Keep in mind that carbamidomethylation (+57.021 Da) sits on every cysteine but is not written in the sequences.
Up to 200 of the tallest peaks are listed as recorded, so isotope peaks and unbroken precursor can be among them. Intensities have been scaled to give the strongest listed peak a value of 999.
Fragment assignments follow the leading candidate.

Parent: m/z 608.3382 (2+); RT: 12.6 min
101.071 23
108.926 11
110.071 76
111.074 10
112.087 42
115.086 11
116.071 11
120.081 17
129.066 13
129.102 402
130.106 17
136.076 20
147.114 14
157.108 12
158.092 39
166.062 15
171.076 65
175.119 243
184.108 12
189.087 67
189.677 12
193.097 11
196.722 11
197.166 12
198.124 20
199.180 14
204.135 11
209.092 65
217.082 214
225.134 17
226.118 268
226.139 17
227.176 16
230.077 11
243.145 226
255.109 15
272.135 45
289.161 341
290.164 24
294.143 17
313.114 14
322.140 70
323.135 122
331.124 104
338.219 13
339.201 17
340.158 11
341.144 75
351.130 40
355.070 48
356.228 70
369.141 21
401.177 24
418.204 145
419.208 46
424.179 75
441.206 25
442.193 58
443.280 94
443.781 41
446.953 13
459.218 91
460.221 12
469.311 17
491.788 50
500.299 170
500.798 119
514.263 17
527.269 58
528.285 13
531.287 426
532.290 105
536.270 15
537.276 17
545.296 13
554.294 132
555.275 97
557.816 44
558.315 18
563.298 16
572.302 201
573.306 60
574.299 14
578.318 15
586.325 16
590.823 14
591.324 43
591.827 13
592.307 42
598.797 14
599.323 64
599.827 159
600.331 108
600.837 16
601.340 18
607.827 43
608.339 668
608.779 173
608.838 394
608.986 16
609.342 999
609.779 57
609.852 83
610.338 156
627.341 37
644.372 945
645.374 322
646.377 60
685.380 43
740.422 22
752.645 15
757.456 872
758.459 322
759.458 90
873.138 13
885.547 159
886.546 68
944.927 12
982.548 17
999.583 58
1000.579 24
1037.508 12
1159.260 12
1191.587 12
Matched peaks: y1 +R (175.119); y2 +N (289.161); y3 +E (418.204); y4 +L (531.287); y5 +L (644.372); y6 +L (757.456); y7 +K (885.547); y7^2 (443.280); y8^2 +N (500.299); y9^2 +D (557.816); b2 +TD (217.082); b3 +N (331.124); b4 +K (459.218); b5 +L (572.302); b6 +L (685.380); y1-18 (157.108); y1-17 (158.092); y2-17 (272.135); y3-17 (401.177); y4-17 (514.263); y5-17 (627.341); y6-17 (740.422); y8-17^2 (491.788); b3-18 (313.114); b4-18 (441.206); b4-17 (442.193); b5-18 (554.294); b5-17 (555.275); a2 (189.087); precursor-17^2 (599.827); precursor^2 (608.339); int LL-28 (199.180); int LL (227.176); int DN (230.077); int NK (243.145); int NKL (356.228); int NKLL (469.311); immonium R-17 (112.087); y2 isotope (290.164); y3 isotope (419.208); y7^2 isotope (443.781); b4 isotope (460.221); y8^2 isotope (500.798); y4 isotope (532.290); y9^2 isotope (558.315); b5 isotope (573.306); precursor-17^2 isotope (600.331); precursor-17^2 2nd isotope (600.837); precursor-17^2 3rd isotope (601.340); precursor^2 isotope (608.838); y5 isotope (645.374); y5 2nd isotope (646.377); y6 isotope (758.459); y6 2nd isotope (759.458); y7 isotope (886.546)
Assignment: TDNKLLLENR
Match probability: 0.99
PTMs: none
Molecular formula: C51H90N16O18
Error: -0.0 ppm
Matched intensity: 67%
Backbone bonds with an ion: 9 of 9
Protein's organism: Homo sapiens
Neutral mass: 1214.662 Da

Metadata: Sampled organism(s): Homo sapiens. Proteolytic enzyme: trypsin. MS2 fragmentation method: HCD.